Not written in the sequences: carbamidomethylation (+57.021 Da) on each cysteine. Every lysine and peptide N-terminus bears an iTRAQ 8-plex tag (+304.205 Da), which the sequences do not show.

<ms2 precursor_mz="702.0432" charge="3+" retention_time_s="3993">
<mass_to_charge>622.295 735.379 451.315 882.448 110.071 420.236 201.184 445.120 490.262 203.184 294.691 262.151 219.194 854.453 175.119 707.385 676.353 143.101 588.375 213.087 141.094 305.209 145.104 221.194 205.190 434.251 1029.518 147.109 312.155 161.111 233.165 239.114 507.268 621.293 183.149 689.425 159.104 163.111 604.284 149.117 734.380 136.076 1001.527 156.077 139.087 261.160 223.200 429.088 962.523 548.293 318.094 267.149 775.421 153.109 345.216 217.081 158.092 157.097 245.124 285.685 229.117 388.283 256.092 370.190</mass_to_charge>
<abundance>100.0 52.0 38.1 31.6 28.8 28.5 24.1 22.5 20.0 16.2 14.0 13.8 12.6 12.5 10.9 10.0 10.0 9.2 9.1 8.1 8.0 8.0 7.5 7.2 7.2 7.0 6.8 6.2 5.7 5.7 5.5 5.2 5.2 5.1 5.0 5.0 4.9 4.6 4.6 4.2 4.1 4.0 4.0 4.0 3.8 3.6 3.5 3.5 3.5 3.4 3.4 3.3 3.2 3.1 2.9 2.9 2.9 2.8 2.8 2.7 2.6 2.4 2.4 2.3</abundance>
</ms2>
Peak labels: 110.071 [imm(H)]; 217.081 [internal-TD]; 229.117 [internal-DL]; 233.165 [internal-LF-28]; 239.114 [internal-TH]; 261.160 [internal-LF]; 294.691 [y2^2+]; 305.209 [cleaved tag]; 345.216 [y3^2+]; 420.236 [b1]; 451.315 [y1]; 507.268 [b2]; 588.375 [y2]; 604.284 [b3-18]; 622.295 [b3]; 689.425 [y3]; 707.385 [a4]; 735.379 [b4]; 854.453 [a5]; 882.448 [b5]; 962.523 [y6]; 1001.527 [a6]; 1029.518 [b6]
Assignment: DSDLFFLGTDTHK [99%]
Modified residues: only the fixed ones; Chemical formula: C81[13C]14H146N22[15N]2O29; Calculated mass: 2103.1098 Da; Precursor error: -1.0 ppm; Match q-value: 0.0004; Residues the ladder does not order: G8-D10

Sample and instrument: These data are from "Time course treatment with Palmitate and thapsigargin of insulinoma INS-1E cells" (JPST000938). Derived from Rattus rattus. Sample conditions: material: INS-1E insulinoma cells; strain: INS-1E. Proteins were digested with trypsin. Instrument and fragmentation method: LTQ Orbitrap Velos, HCD.